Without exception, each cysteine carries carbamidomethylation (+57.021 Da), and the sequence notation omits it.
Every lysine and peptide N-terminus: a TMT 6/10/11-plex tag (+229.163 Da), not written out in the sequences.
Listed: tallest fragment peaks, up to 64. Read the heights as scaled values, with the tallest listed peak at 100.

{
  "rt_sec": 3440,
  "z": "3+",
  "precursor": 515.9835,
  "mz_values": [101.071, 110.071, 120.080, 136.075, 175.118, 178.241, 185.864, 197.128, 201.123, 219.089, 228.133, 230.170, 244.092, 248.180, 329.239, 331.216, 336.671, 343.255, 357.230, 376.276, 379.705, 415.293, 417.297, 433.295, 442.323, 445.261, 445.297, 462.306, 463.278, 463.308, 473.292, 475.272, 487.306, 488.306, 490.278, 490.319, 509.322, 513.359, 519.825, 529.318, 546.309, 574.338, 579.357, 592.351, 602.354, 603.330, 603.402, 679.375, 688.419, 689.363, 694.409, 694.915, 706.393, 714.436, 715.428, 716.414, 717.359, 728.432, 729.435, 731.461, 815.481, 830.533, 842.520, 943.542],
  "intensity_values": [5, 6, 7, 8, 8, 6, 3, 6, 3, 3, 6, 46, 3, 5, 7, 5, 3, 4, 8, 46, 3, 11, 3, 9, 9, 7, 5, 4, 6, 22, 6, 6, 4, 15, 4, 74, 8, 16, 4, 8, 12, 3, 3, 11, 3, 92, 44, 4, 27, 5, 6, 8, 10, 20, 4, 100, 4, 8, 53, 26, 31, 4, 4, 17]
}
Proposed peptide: TSGAGLVQINK, very high, 99%
Mods: only the fixed ones; Elemental formula: C62[13C]8H122N16[15N]2O20; Monoisotopic mass: 1544.9292 Da; Precursor mass error: -0.3 ppm; Explained intensity: 62%; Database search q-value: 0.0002; From protein: MRH domain-containing protein (M6PR, A0ABI7ZR65); Taxon: Felis catus; Observed mass: 1544.929 Da
Fragment matches: 101.071 -> immonium Q | 228.133 -> VQ internal | 230.170 -> intact tag | 331.216 -> b1 | 376.276 -> y1 | 473.292 -> y2-NH3 | 475.272 -> b3 | 490.319 -> y2 | 546.309 -> b4 | 603.330 -> b5 | 603.402 -> y3 | 688.419 -> a6 | 714.436 -> y4-NH3 | 716.414 -> b6 | 731.461 -> y4 | 815.481 -> b7 | 830.533 -> y5 | 943.542 -> b8
Probable second peptide in the scan: VIATDINESK [z=3] - 442.323 -> b2 | 463.308 -> y2 | 513.359 -> b3 | 592.351 -> y3 | 706.393 -> y4 | 729.435 -> b5 | 842.520 -> b6

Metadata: The sample was obtained from Felis catus. Recorded for this sample: material: kidney medulla. Digested with trypsin. Which instrument? Orbitrap Fusion Lumos.